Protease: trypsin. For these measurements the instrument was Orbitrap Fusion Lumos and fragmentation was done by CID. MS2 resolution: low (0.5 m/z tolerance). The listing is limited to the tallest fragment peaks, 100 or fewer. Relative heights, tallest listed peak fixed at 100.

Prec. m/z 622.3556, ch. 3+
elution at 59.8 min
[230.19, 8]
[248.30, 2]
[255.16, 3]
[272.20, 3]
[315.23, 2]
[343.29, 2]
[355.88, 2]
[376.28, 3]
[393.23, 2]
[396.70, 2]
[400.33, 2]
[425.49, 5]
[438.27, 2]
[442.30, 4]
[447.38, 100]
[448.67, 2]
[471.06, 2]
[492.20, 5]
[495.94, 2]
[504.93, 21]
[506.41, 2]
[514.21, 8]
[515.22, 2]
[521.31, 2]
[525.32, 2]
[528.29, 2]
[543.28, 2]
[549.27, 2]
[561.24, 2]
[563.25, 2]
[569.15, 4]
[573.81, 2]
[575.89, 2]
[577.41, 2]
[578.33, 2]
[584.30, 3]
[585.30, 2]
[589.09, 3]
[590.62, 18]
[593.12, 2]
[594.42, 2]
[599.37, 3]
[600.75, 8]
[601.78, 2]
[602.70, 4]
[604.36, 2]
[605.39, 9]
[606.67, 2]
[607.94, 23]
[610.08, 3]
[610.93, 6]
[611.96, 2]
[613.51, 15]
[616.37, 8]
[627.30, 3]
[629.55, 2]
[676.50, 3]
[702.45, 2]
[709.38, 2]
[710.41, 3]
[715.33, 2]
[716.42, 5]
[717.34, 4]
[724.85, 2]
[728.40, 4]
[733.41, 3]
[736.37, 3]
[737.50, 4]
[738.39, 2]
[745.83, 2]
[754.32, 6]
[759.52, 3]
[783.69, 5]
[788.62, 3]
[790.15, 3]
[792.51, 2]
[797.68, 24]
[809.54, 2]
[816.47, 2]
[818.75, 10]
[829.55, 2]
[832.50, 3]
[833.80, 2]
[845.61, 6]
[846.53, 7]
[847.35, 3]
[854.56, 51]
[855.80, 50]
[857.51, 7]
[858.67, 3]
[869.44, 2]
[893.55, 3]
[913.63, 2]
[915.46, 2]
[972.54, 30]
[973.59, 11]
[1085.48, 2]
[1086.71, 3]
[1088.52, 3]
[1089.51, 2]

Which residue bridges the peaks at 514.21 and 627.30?
They sit 113.09 apart, and that matches leucine or isoleucine (L/I) (residue mass 113.08).

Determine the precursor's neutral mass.
1864.045 Da; that is (m/z − 1.00728) times 3.

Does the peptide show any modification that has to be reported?
Yes, the peptide has a TMT 6/10/11-plex tag on the N-terminus and a TMT 6/10/11-plex tag on K10.

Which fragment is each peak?
272.20: y_2; 893.55: y_5; 447.38: y_5²⁺; 504.93: y_6²⁺; 676.50: y_9²⁺; 733.41: y_10²⁺; 514.21: b_3; 627.30: b_4; 728.40: b_5; 857.51: b_6; 972.54: b_7; 797.68: b_10²⁺; 710.41: b_5-H2O; 515.22: b_3 iso1; 858.67: b_6 iso1; 973.59: b_7 iso1

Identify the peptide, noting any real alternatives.
[TMT6plex]-GLNLTEDTYK[TMT6plex]PR (very high, 99%)